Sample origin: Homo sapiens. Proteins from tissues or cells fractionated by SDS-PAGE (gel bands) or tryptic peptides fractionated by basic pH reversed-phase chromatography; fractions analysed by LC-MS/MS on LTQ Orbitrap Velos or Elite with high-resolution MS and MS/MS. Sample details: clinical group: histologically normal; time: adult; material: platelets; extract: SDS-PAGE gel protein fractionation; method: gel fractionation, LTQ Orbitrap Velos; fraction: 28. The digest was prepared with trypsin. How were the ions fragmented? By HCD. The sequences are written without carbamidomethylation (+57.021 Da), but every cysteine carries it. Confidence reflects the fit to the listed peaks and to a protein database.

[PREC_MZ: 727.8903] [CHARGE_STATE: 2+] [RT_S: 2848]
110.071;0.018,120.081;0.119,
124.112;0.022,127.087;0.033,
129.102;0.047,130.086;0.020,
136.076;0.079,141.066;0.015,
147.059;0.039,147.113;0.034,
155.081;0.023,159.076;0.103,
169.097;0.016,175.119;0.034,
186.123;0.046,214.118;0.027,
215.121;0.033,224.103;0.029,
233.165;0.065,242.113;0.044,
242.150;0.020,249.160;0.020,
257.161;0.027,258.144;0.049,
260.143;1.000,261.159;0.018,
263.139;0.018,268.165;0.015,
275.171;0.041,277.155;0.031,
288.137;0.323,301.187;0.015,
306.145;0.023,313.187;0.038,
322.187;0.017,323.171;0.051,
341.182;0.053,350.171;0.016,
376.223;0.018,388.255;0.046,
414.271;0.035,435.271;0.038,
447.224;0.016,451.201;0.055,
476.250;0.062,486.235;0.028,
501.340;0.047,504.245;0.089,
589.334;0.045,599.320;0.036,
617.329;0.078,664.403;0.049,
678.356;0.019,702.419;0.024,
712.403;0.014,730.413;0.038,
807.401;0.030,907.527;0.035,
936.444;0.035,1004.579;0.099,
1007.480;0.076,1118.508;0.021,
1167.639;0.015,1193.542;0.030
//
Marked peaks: 127.087 int PG-CO; 129.102 y1-H2O; 130.086 y1-NH3; 136.076 immonium Y; 147.059 a1; 147.113 y1; 155.081 int PG; 224.103 int PGS-H2O; 242.113 int PGS; 242.150 int LQ; 249.160 int LY-CO; 257.161 y2-H2O; 258.144 y2-NH3; 260.143 a2; 263.139 int VY; 275.171 y2; 277.155 int LY; 288.137 b2; 341.182 int PGSV; 350.171 int SVY; 376.223 int VYL; 388.255 y3; 451.201 b3; 501.340 y4; 504.245 int PGSVY; 617.329 int PGSVYL; 664.403 y5; 907.527 y8; 1004.579 y9; 1167.639 y10
Matches:
1. (carb)-MLYPGSVYLLQK (0.99)
Calculated mass: 1453.7639 Da | Mass error: +1.5 ppm | Intensity explained: 67% | Backbone bonds with an ion: 8 of 11 | Species: Homo sapiens | Measured neutral mass: 1453.766 Da | Residues the ladder does not order: M1-L2, G5-V7